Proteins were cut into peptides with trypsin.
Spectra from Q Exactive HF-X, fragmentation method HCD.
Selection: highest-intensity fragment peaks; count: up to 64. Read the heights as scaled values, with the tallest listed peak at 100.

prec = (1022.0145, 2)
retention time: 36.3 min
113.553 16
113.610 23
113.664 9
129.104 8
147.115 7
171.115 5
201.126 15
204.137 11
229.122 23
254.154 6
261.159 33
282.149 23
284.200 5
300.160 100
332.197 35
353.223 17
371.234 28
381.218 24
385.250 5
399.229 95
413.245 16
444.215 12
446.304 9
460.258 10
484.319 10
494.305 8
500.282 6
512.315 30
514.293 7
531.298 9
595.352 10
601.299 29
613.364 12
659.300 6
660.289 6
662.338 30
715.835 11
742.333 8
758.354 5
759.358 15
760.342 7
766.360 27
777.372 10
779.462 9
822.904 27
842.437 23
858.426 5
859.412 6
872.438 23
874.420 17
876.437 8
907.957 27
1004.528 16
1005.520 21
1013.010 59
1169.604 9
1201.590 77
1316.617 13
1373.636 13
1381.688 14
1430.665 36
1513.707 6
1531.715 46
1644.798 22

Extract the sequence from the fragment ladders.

The precursor, m/z 1022.0145 with charge state 2+, has neutral mass 2042.014 Da.

y-ion ladder, read starting at the C-terminus, from H2O plus a proton (19.018):
y1 147.115: +128.097 = K
y2 204.137: +57.022 = G
y3 261.159: +57.022 = G
y4 332.197: +71.038 = A
y5 460.258: +128.061 = Q
y6 531.298: +71.040 = A
y7 662.338: +131.040 = M
y8 777.372: +115.034 = D
y9 874.420: +97.048 = P
y? 1201.590: +327.170 = residues left unassigned
y? 1316.617: +115.027 = perhaps D
y? 1373.636: +57.019 = G
y? 1430.665: +57.029 = G
y? 1531.715: +101.050 = T
y? 1644.798: +113.083 = L/I
End of the y ladder to MH+: 398.22 = residues left unassigned

b series | from N-terminus | start H+ (1.007):
b2 229.122: +228.115 = a gap that may be D + L/I, or E + V (this step gives no order)
b3 300.160: +71.038 = A
b4 399.229: +99.069 = V
b5 512.315: +113.086 = L/I
b6 613.364: +101.049 = T
b? 842.437: +229.073 = a gap that may be D + N (this step gives no order)
b? 1169.604: +327.167 = residues left unassigned
b? 1381.688: +212.084 = a gap that may be D + P (this step gives no order)

From these steps alone: <gap 228.115>AVLTGG<gap 115.027><gap 327.167>PDMAQAGGK. L is written for L/I.

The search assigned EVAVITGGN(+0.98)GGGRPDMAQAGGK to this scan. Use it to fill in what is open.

228.115: EV, 228.111 by calculation
115.027: N(+0.98), 115.027 by calculation
327.167: GGGR, 327.166 by calculation
Whole peptide: calculated 2041.985 Da, measured 2042.014.

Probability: 99%
Labelled peaks:
129.104  y1-H2O
147.115  y1
171.115  VA internal
201.126  a2
204.137  y2
229.122  b2
261.159  y3
282.149  b3-H2O
284.200  AVI internal
300.160  b3
332.197  y4
371.234  a4
381.218  b4-H2O
385.250  AVIT internal
399.229  b4
460.258  y5
484.319  a5
494.305  b5-H2O
512.315  b5
531.298  y6
595.352  b6-H2O
601.299  y13 2+
613.364  b6
662.338  y7
715.835  y16 2+
759.358  y8-H2O
760.342  y8-NH3
766.360  y17 2+
777.372  y8
822.904  y18 2+
842.437  b9
872.438  y19 2+
874.420  y9
907.957  y20 2+
1013.010  prec-H2O 2+
1169.604  b13
1201.590  y13
1316.617  y14
1373.636  y15
1381.688  b15
1430.665  y16
1513.707  y17-H2O
1531.715  y17
1644.798  y18